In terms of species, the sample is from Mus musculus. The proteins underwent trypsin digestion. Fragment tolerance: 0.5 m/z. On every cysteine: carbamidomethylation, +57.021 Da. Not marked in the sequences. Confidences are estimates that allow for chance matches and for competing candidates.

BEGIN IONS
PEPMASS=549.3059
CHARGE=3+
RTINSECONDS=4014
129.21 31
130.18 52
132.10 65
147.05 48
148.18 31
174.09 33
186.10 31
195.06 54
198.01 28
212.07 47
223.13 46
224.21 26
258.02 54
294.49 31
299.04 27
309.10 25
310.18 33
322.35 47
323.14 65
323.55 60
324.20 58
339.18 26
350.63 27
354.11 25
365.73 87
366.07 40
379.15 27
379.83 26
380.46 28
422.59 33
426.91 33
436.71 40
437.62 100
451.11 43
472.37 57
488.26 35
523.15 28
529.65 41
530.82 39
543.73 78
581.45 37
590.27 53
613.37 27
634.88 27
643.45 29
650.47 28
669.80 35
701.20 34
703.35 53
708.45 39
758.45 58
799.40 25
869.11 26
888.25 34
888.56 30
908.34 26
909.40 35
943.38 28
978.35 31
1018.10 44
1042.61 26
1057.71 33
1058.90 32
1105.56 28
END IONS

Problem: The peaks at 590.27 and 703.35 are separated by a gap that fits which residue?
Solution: Subtraction gives 113.08, which matches the residue mass of leucine or isoleucine (L/I) (113.08).

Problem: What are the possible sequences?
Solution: HIAEHGLNAITQTIK, 99%

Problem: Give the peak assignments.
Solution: 147.05 -> y1+, 223.13 -> a2+, 323.14 -> b6++, 379.83 -> b7++, 436.71 -> b8++, 451.11 -> b4+, 472.37 -> b9++, 529.65 -> y10++, 590.27 -> y5+, 643.45 -> b12++, 703.35 -> y6+, 888.56 -> y8+, 943.38 -> b9+

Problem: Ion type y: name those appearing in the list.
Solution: y1, y5, y6, y8 and y10.